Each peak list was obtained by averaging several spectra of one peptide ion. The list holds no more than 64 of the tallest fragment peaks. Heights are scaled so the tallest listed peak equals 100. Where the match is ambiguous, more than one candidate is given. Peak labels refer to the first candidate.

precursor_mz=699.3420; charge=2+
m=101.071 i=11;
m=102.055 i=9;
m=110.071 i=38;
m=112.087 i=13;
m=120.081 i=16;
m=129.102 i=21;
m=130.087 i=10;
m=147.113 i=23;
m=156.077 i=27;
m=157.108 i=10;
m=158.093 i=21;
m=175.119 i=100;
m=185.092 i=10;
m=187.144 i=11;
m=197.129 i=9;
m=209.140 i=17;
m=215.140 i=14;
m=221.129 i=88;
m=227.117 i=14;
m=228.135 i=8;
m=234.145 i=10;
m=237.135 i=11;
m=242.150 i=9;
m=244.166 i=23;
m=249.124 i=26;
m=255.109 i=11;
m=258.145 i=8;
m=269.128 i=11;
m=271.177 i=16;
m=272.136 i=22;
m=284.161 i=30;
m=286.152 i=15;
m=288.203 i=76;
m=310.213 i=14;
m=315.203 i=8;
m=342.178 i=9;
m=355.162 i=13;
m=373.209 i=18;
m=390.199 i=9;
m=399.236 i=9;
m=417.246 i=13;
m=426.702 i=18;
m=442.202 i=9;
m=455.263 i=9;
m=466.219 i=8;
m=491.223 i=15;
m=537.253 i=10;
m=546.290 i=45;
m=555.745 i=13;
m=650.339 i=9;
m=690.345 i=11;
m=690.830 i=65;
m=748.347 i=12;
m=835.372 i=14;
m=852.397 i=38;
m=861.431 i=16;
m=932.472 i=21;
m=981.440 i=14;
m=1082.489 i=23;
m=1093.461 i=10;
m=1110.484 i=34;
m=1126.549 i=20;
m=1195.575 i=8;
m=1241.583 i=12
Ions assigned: 102.055: E immonium, 110.071: H immonium, 112.087: R-17 immonium, 157.108: y1-18, 158.093: y1-17, 175.119: y1, 255.109: b2-17, 271.177: y2-17, 272.136: b2, 288.203: y2, 399.236: y3-18, 417.246: y3, 426.702: b8^2, 466.219: b4, 491.223: b9^2, 537.253: b5, 546.290: y4, 555.745: b10^2, 650.339: b6, 690.345: precursor-18^2, 690.830: precursor-17^2, 748.347: y6, 835.372: b8-17, 852.397: b8, 861.431: y7, 932.472: y8, 981.440: b9, 1082.489: a10, 1093.461: b10-17, 1110.484: b10, 1126.549: y10, 1241.583: y11
ID: RDGHALSDEEIR
Certainty: 99%
Chemical formula: C56H92N20O22
Calculated mass: 1396.6695 Da
Share of listed intensity explained: 59%
Taxon: Escherichia coli
Residues whose order the peaks leave open: G3-H4, S7-D8

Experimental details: The analysed material came from Escherichia coli. The method of fragmentation was HCD.